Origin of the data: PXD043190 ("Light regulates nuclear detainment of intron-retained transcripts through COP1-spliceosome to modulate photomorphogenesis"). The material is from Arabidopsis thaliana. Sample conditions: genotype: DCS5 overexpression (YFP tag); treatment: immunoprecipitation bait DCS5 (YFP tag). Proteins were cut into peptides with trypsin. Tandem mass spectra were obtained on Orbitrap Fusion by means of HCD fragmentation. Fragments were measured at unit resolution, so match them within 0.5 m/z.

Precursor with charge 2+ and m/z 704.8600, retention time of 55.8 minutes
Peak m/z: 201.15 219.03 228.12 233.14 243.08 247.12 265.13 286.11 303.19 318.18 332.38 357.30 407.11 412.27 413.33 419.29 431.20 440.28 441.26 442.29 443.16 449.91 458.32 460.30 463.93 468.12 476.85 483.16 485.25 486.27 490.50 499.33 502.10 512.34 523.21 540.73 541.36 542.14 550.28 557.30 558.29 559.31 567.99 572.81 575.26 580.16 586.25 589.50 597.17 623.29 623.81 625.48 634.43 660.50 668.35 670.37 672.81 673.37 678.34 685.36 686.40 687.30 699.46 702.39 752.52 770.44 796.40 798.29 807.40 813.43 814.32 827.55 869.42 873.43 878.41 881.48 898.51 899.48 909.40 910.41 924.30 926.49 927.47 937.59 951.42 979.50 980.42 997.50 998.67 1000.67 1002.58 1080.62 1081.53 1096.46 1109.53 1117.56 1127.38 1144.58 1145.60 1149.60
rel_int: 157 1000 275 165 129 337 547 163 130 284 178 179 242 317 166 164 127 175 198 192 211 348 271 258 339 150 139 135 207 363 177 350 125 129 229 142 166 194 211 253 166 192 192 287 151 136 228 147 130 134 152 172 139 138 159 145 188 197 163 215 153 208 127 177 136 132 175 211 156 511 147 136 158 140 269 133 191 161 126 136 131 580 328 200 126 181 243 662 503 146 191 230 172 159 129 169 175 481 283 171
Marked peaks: 265.13 -> y2, 412.27 -> y3, 483.16 -> y4, 228.12 -> b2, 357.30 -> b3, 486.27 -> b4, 557.30 -> b5, 685.36 -> b6, 813.43 -> b7, 926.49 -> b8, 463.93 -> b8 2+, 997.50 -> b9, 499.33 -> b9 2+, 1144.58 -> b10, 247.12 -> y2-H2O, 668.35 -> b6-NH3, 796.40 -> b7-NH3, 979.50 -> b9-H2O, 814.32 -> b7 iso1, 927.47 -> b8 iso1, 998.67 -> b9 iso1, 1145.60 -> b10 iso1
Possible identities:
- VKEEAQQLAM(ox)VF (confidence 99%)
Molecular formula: C62H101N15O20S
Theoretical neutral mass: 1407.7068 Da
Intensity explained: 34%
Cleavages seen: 9 of 11
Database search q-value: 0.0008
Cleavage: one end was not made by the enzyme
Order taken from the database: V1-K2, V11-F12